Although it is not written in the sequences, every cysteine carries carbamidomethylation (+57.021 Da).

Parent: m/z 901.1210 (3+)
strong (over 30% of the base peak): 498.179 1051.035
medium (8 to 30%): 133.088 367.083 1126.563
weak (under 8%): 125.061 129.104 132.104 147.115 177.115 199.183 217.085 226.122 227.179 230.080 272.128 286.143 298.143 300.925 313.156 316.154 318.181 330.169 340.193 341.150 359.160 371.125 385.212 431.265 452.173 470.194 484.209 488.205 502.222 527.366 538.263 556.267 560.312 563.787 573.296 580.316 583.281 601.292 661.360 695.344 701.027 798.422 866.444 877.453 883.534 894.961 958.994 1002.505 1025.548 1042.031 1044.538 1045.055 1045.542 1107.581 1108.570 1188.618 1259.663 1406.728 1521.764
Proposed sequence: GDVSELPSGAGPLDFAYNIHTEIGNK
Conf.: firm, 99%
Lower-ranked matches: nothing close
Modified residues: none; Calculated monoisotopic mass: 2700.3031 Da; Backbone bonds with an ion: 19 of 25; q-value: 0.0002; Residues whose order the peaks leave open: G1-V3, G9-A10, P12-L13, N18-I19, G24-N25
Peak assignments: y1 +K 147.115, y3 +GN 318.181, y4 +I 431.265, y5 +E 560.312, y6 +T 661.360, y7 +H 798.422, y9 +NI 1025.548, y10 +Y 1188.618, y11 +A 1259.663, y12 +F 1406.728, y13 +D 1521.764, y15²⁺ +PL 866.444, y16²⁺ +G 894.961, y18²⁺ +GA 958.994, y19²⁺ +S 1002.505, y20²⁺ +P 1051.035, y21²⁺ +L 1107.581, b3 +GDV 272.128, b4 +S 359.160, b5 +E 488.205, b6 +L 601.292, y1-H2O 129.104, y20-H2O²⁺ 1042.031, b4-H2O 341.150, b5-H2O 470.194, b6-H2O 583.281, a6 573.296, internal AGP 226.122, internal VSE-H2O 298.143, internal PSGA 313.156, internal VSE 316.154, internal SEL 330.169, internal ELP 340.193

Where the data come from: The sample: material: bacterial cells; medium: meat simulation medium; time: exponential growth phase. The enzyme used for digestion was trypsin. MS/MS on Q Exactive HF-X, fragmentation by HCD.